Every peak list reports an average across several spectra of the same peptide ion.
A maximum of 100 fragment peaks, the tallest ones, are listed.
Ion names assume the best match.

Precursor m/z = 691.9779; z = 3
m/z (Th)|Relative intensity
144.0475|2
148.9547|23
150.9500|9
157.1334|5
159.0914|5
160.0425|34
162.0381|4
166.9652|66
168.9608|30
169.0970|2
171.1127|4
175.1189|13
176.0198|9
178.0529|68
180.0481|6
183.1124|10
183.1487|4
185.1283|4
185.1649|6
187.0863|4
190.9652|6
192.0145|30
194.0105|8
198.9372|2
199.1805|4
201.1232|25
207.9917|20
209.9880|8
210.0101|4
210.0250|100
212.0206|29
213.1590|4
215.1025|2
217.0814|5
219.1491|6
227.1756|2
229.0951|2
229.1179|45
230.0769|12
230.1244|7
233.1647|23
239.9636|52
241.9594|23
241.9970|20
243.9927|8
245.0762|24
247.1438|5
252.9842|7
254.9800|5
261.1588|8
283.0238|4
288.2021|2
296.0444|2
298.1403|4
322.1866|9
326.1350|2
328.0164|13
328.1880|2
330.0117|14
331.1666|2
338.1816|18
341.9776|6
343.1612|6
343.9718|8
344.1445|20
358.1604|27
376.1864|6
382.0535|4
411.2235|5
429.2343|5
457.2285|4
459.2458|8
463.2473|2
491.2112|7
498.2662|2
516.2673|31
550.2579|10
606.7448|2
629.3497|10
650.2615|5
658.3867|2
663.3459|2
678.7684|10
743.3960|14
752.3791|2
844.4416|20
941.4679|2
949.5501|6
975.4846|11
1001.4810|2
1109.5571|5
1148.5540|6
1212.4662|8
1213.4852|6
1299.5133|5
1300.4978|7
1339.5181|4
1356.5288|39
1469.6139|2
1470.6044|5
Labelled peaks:
- y1 +R, 175.12
- y2 +F, 322.19
- y3 +H, 459.25
- y3^2, 230.12
- y4 +G, 516.27
- y5 +I, 629.35
- y6 +N, 743.40
- y7 +T, 844.44
- y9 +C[Cysteinyl]M[Oxidation], 1213.49
- b2 +ID, 229.12
- b3 +E, 358.16
- b4 +V, 457.23
- b10-H2O, 1212.47
- a2, 201.12
- a4, 429.23
- internal DEV-H2O, 326.14
- internal DEV, 344.14
- internal EVF, 376.19
- internal DEVF, 491.21
Peptide: IDEVFIGSC[Cysteinyl]M[Oxidation]TNIGHFR
Confidence: very high
Lower-ranked matches: -
Mods: cysteinylation on C9 and oxidation on M10
Elemental formula: C88H136N24O28S3
Calculated mass: 2072.9118 Da
From protein: Aconitate hydratase B (acnB, P36683)
Stretches of unproven order: I1-D2, F5-S8, C9-M10

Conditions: Species sampled: Escherichia coli. The method of fragmentation was HCD.